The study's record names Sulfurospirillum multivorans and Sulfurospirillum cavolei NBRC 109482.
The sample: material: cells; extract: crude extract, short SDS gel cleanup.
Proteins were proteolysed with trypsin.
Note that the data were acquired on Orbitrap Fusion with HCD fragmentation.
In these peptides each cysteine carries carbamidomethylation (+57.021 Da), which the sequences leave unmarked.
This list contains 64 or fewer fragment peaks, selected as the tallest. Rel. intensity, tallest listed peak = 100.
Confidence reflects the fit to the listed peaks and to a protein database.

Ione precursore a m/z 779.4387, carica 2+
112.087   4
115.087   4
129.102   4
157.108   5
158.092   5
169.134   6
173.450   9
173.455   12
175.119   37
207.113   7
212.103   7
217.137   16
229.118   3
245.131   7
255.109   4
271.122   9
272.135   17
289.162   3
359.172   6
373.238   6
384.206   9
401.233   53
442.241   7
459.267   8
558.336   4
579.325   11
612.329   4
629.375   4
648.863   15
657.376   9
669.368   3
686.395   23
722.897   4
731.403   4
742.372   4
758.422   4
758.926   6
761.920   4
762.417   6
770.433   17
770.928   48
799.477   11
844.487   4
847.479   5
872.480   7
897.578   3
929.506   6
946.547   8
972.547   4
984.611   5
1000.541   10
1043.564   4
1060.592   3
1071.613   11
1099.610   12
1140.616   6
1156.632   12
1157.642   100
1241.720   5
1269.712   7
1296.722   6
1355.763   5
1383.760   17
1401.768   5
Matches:
* LMRPNFIGAVGLNR, very strong
PTMs: none | Elemental formula: C69H116N22O17S | Monoisotopic mass: 1556.8610 Da | Bond coverage: 13 of 13 | Source protein: Fumarate reductase iron-sulfur subunit (frdB, A0AA86ALI7) | Taxon: Sulfurospirillum multivorans | Measured neutral mass: 1556.863 Da | Residues the ladder does not order: none
Peak identities:
112.087   4 "imm R-NH3"
115.087   4 "unassigned"
129.102   4 "unassigned"
157.108   5 "y1-H2O"
158.092   5 "y1-NH3"
169.134   6 "unassigned"
173.450   9 "unassigned"
173.455   12 "unassigned"
175.119   37 "y1"
207.113   7 "unassigned"
212.103   7 "internal PN"
217.137   16 "a2"
229.118   3 "unassigned"
245.131   7 "b2"
255.109   4 "unassigned"
271.122   9 "unassigned"
272.135   17 "y2-NH3"
289.162   3 "y2"
359.172   6 "internal PNF"
373.238   6 "a3"
384.206   9 "b3-NH3"
401.233   53 "b3"
442.241   7 "y4-NH3"
459.267   8 "y4"
558.336   4 "y5"
579.325   11 "y11^2+"
612.329   4 "b5"
629.375   4 "y6"
648.863   15 "y12-NH3^2+"
657.376   9 "y12^2+"
669.368   3 "y7-NH3"
686.395   23 "y7"
722.897   4 "y13^2+"
731.403   4 "unassigned"
742.372   4 "b6-NH3"
758.422   4 "unassigned"
758.926   6 "unassigned"
761.920   4 "unassigned"
762.417   6 "unassigned"
770.433   17 "parent-H2O^2+"
770.928   48 "parent-NH3^2+"
799.477   11 "y8"
844.487   4 "a7"
847.479   5 "unassigned"
872.480   7 "b7"
897.578   3 "unassigned"
929.506   6 "b8"
946.547   8 "y9"
972.547   4 "a9"
984.611   5 "unassigned"
1000.541   10 "b9"
1043.564   4 "y10-NH3"
1060.592   3 "y10"
1071.613   11 "a10"
1099.610   12 "b10"
1140.616   6 "y11-NH3"
1156.632   12 "b11"
1157.642   100 "y11"
1241.720   5 "a12"
1269.712   7 "b12"
1296.722   6 "y12-NH3"
1355.763   5 "a13"
1383.760   17 "b13"
1401.768   5 "unassigned"